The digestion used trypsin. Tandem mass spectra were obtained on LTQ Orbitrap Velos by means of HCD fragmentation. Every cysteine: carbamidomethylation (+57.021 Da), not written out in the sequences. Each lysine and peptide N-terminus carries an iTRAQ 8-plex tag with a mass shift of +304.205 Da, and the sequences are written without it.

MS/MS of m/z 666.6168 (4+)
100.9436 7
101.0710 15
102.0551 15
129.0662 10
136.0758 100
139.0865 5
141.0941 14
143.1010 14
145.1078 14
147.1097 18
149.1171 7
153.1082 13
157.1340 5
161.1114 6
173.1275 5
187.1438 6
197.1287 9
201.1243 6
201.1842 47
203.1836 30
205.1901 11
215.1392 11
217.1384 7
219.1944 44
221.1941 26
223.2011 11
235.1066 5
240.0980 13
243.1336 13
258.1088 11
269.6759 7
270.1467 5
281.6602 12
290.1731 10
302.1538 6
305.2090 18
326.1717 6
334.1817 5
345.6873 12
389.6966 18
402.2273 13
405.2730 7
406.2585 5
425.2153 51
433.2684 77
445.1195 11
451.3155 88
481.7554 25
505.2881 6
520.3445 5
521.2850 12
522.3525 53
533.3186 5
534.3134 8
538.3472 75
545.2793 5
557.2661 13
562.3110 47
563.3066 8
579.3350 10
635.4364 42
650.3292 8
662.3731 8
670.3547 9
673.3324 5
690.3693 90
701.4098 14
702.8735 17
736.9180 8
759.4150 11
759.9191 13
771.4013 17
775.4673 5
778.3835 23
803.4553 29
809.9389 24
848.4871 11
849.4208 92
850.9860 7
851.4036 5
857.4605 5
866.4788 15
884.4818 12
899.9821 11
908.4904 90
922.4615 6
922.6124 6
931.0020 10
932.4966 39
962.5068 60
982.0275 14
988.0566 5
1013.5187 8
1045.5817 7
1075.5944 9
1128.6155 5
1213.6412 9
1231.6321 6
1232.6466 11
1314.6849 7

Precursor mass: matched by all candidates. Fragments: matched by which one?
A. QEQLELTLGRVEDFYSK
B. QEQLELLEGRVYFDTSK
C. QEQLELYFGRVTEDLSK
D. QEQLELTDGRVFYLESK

A

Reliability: almost certain, 99%
Identified fragments: Imm-Y = 136.08; b3 = 690.37; b13++ = 908.49; y1 = 451.32; b1 = 433.27; y2 = 538.35; b2 = 562.31; b5 = 932.50; b4 = 803.46; y11++ = 809.94; whole tag = 305.21; y9++ = 702.87; y12++ = 866.48; Imm-E = 102.06; Imm-Q = 101.07; y3 = 701.41; b14++ = 982.03; int(LE) = 243.13; y10++ M+1 = 759.92; int(EQ-H2O) = 240.10; y10++ = 759.42; b13-NH3++ = 899.98; y4 = 848.49; int(LT) = 215.14; int(EQ) = 258.11; y13++ = 931.00; int(LT-H2O) = 197.13; b2 M+1 = 563.31; a2 = 534.31; b10++ = 736.92; b12++ = 850.99; y2++ = 269.68; b6 = 1045.58; a1 = 405.27; int(LT-CO) = 187.14; b2-NH3 = 545.28; b7-H2O = 1128.62; a4 = 775.47; y2-H2O = 520.34